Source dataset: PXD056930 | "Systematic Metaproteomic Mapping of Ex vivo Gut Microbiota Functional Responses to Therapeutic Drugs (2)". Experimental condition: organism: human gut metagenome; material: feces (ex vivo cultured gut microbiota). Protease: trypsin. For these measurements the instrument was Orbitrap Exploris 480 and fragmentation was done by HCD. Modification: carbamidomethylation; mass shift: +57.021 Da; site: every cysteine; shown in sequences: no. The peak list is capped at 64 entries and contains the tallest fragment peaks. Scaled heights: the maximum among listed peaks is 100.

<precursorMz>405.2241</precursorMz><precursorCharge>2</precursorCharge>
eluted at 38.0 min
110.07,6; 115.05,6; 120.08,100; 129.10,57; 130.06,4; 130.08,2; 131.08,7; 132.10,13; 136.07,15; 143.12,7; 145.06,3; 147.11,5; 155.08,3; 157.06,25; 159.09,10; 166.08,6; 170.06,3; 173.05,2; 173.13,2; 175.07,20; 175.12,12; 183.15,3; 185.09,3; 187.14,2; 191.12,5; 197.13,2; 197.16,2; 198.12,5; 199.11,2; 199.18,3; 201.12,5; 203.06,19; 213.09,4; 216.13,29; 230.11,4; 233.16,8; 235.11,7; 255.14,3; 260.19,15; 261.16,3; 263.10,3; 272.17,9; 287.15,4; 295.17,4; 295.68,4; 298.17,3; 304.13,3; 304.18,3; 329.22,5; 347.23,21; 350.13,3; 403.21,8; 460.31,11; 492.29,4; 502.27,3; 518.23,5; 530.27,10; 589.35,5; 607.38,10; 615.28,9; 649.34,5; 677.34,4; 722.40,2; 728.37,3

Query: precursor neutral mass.
808.434 Da; that is (m/z − 1.00728) times 2.

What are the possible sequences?
SDFLSKL, probability 0.99

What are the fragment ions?
120.08 immonium F; 132.10 y1; 175.07 a2; 203.06 b2; 260.19 y2; 295.68 y5-NH3++; 329.22 y3-H2O; 347.23 y3; 350.13 b3; 460.31 y4; 607.38 y5; 722.40 y6